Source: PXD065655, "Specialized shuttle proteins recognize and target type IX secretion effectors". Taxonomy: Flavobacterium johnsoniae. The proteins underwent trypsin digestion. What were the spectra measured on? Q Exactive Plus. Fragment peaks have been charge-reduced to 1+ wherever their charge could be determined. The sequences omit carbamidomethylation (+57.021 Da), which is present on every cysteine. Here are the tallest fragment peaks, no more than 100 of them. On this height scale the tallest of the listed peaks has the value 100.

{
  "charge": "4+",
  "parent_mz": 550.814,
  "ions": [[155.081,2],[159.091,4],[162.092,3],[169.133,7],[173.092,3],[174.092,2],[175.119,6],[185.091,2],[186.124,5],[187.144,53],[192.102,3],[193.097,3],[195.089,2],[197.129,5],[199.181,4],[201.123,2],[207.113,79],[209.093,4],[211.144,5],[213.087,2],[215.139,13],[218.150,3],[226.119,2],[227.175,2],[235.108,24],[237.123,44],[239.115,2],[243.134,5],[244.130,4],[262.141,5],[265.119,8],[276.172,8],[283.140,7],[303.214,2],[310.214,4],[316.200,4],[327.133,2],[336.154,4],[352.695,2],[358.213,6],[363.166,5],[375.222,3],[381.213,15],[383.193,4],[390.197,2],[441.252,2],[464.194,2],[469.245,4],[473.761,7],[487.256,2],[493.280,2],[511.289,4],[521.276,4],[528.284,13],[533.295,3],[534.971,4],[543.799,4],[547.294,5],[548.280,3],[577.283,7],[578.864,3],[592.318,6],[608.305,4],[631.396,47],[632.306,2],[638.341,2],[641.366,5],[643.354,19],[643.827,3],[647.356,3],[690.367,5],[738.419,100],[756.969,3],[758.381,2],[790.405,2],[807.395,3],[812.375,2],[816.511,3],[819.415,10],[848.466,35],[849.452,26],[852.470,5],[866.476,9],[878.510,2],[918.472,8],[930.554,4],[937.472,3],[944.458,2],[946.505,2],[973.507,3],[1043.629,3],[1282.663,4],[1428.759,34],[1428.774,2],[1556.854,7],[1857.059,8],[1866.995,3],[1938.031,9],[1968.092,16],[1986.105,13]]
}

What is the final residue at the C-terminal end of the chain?
Residue: arginine (R).

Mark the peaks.
m/z 175.119: y_1
m/z 187.144: a_2
m/z 197.129: b_2-H2O
m/z 215.139: b_2
m/z 316.200: y_5++
m/z 578.864: y_10++
m/z 631.396: y_5
m/z 756.969: y_13++
m/z 816.511: y_7
m/z 878.510: y_15++
m/z 930.554: y_8
m/z 1043.629: y_9
m/z 1857.059: y_16
m/z 1968.092: y_17-H2O
m/z 1986.105: y_17

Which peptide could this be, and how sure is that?
TIETNEDKILLNGKPVFLR (confidence 99%)

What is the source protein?
Beta-glucuronidase (SAMN05444388_11274, A0A1M5TX43), residues 302 to 320.

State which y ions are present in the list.
y1, y5, y7, y8, y9, y10, y13, y15, y16 and y17.